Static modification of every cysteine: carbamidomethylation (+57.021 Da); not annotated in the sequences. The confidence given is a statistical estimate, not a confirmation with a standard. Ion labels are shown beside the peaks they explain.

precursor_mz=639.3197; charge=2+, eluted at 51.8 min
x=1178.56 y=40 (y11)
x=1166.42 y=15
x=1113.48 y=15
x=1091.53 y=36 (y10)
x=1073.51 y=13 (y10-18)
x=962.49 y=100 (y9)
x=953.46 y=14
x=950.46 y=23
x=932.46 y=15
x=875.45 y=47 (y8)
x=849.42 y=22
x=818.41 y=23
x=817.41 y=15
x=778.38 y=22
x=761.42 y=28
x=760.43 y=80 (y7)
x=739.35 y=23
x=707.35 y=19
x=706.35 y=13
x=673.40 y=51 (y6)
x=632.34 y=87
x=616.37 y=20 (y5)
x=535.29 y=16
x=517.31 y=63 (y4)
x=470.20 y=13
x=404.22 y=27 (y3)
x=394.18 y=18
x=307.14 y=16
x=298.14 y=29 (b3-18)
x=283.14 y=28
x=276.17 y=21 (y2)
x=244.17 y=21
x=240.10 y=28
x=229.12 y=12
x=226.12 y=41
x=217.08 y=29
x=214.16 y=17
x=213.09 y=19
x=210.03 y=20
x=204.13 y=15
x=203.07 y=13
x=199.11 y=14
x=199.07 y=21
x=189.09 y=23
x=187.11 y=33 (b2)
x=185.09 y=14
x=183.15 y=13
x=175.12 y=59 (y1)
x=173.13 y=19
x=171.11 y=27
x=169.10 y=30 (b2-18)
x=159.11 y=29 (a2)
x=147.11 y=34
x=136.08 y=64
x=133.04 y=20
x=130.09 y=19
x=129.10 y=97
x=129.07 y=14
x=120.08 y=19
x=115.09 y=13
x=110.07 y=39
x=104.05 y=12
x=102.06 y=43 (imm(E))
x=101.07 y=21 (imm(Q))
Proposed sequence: VSESDSGVLQTR
Confidence: 0.99
Theoretical neutral mass: 1276.6259 Da
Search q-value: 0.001
Protein: Ubiquitin-like-conjugating enzyme ATG3 (DPMN_142041, A0A9D4GAJ9)
Position in protein: 186-197
Termini: one end was not made by the enzyme

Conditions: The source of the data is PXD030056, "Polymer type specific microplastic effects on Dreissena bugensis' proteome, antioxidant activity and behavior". The sample derives from Dreissena rostriformis bugensis. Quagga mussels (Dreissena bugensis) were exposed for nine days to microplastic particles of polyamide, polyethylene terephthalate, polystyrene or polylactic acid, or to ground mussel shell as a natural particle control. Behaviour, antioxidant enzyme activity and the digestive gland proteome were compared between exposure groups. Recorded for this sample: material: digestive gland. The protease used was trypsin. Tandem mass spectra were obtained on Q Exactive HF-X.